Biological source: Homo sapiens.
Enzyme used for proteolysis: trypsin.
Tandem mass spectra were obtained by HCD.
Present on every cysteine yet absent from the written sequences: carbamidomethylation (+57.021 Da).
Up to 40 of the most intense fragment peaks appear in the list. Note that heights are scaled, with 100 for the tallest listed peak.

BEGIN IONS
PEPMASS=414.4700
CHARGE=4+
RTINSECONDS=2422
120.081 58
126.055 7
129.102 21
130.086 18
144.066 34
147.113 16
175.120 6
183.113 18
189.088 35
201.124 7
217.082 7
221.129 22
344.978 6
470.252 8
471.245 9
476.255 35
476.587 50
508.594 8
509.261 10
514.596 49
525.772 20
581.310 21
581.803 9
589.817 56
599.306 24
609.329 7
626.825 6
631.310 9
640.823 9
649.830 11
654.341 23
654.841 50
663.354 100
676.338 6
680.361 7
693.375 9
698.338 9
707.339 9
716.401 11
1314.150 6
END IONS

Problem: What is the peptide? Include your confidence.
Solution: LDTFSREIFRNEK (confidence 0.99)

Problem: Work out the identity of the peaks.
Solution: y1 = 147.113, y5 = 693.375, y9^2 = 589.817, y10^2 = 663.354, y11^3 = 476.255, y12^3 = 514.596, y1-H2O = 129.102, y1-NH3 = 130.086, y5-NH3 = 676.338, y9-NH3^2 = 581.310, y10-NH3^2 = 654.841, a2 = 201.124, DT-CO internal = 189.088, DT internal = 217.082, immonium F = 120.081, y11^3 iso1 = 476.587

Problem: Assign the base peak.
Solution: The peak at m/z 663.354 is assigned to y10^2, which represents the last 10 residues (FSREIFRNEK), charge 2+.

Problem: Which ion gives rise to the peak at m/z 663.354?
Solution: At m/z 663.354 the ion is y10^2, which denotes the last 10 residues (FSREIFRNEK), charge 2+.

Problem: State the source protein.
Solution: DNA-directed RNA polymerases I and III subunit RPAC1 (POLR1C, O15160), residues 280 to 292.